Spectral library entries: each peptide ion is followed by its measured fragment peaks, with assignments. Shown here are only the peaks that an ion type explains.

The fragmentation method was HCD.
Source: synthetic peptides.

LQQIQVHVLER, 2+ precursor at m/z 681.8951
  242.150,1000 (b2)
  880.499,907 (y7)
  1121.642,744 (y9)
  653.372,732 (y5)
  993.584,672 (y8)
  752.440,591 (y6)
  370.208,530 (b3)
  175.119,404 (y1)
  516.313,333 (y4)
  417.246,323 (y3)
  353.182,285 (b3-NH3)
  225.123,271 (b2-NH3)
  214.155,194 (a2)
  1104.613,193 (y9-NH3)
  863.474,188 (y7-NH3)
  616.842,182 (y10-NH3^2+)
  237.135,157 (int. VH)
  243.134,151 (int. LE)
  304.162,142 (y2)
  552.813,132 (y9-NH3^2+)
  228.135,129 (int. QV)
  552.319,128 (y9-H2O^2+)
  257.124,122 (int. QQ)
  110.072,112 (imm H)
  327.189,109 (y5^2+)
  862.480,102 (y7-H2O)
  352.197,85 (b3-H2O)
  101.071,79 (imm Q)
  432.240,79 (y7-NH3^2+)
  636.347,74 (y5-NH3)
  209.140,73 (int. VH-CO)
  336.203,68 (int. VHV)
  365.193,62 (int. QVH)
Confidence in the match: secure

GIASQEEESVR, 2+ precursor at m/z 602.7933
  143.118,1000 (a2)
  1034.474,623 (y9)
  748.347,621 (y6)
  963.437,597 (y8)
  171.113,571 (b2)
  619.304,347 (y5)
  876.405,278 (y7)
  490.262,234 (y4)
  361.219,202 (y3)
  859.379,188 (y7-NH3)
  175.119,183 (y1)
  429.701,159 (y7-H2O^2+)
  242.150,137 (b3)
  216.098,97 (int. SQ)
  159.076,89 (int. AS)
  730.336,79 (y6-H2O)
  858.396,73 (y7-H2O)
  1016.461,70 (y9-H2O)
  945.425,56 (y8-H2O)
  131.081,51 (int. AS-CO)
  241.082,51 (int. EE-H2O)
  274.186,50 (y2)
  158.092,33 (y1-NH3)
  473.711,32 (y8-NH3^2+)
  345.139,29 (int. SQE)
  329.181,29 (b4)
  258.108,29 (int. QE)
  269.125,29 (int. ASQ-H2O)
  370.124,27 (int. EEE-H2O)
  472.254,26 (y4-H2O)
  101.071,26 (imm Q)
  198.087,26 (int. SQ-H2O)
  259.092,22 (int. EE)
  508.736,22 (y9-H2O^2+)
  344.195,22 (y3-NH3)
  311.171,21 (b4-H2O)
  185.128,17 (int. IA)
  287.135,17 (int. ASQ)
  416.176,15 (int. ASQE)
  257.161,15 (y2-NH3)
  141.066,15 (int. AS-H2O)
  388.135,13 (int. EEE)
  482.220,12 (y8^2+)
  387.150,11 (int. QEE)
  438.707,11 (y7^2+)
  327.132,10 (int. SQE-H2O)
Confidence in the match: secure